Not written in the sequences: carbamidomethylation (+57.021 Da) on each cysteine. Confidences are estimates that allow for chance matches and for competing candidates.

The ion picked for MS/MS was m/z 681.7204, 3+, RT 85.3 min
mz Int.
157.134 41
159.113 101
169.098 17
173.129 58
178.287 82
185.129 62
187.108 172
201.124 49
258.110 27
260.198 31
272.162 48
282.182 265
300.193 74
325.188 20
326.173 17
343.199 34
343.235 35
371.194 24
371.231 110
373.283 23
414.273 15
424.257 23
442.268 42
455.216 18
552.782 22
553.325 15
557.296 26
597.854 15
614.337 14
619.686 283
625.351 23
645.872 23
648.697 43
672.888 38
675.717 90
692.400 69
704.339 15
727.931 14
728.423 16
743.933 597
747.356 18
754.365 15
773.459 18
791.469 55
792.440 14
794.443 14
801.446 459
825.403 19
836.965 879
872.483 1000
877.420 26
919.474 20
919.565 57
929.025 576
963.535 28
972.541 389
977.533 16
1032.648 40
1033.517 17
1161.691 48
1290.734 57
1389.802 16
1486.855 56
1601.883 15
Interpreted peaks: 260.198 y2, 373.283 y3, 692.400 y6, 791.469 y7, 919.565 y8, 1032.648 y9, 1161.691 y10, 1290.734 y11, 645.872 y11++, 1389.802 y12, 1486.855 y13, 743.933 y13++, 1601.883 y14, 801.446 y14++, 836.965 y15++, 872.483 y16++, 929.025 y17++, 619.686 y17+++, 972.541 y18++, 648.697 y18+++, 187.108 b2, 300.193 b3, 371.231 b4, 442.268 b5, 557.296 b6, 773.459 y7-H2O, 792.440 y14-H2O++, 963.535 y18-H2O++, 169.098 b2-H2O, 282.182 b3-H2O, 424.257 b5-H2O, 159.113 a2, 343.235 a4, 414.273 a5, 675.717 precursor-H2O+++, 157.134 int. LA-CO, 173.129 int. SL-CO, 185.129 int. LA, 201.124 int. SL, 258.110 int. AAD, 272.162 int. SLA, 326.173 int. PVE, 343.199 int. SLAA, 371.194 int. LAAD, 455.216 int. PVEE
Assignment: VSLAADPVEEIKVGFDILK, confident, 99%
Modifications: none
Formula: C94H155N21O29
Precursor mass error: +4.6 ppm
Backbone bonds with an ion: 15 of 18
Protein match: 4-hydroxy-3-methylbut-2-en-1-yl diphosphate synthase (flavodoxin) (ispG, P62622)
Species: Escherichia coli

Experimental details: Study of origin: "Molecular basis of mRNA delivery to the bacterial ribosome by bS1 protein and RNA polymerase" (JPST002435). organism=Escherichia coli. Digestion: trypsin. Tandem mass spectra were obtained on Orbitrap Fusion Lumos by means of HCD fragmentation.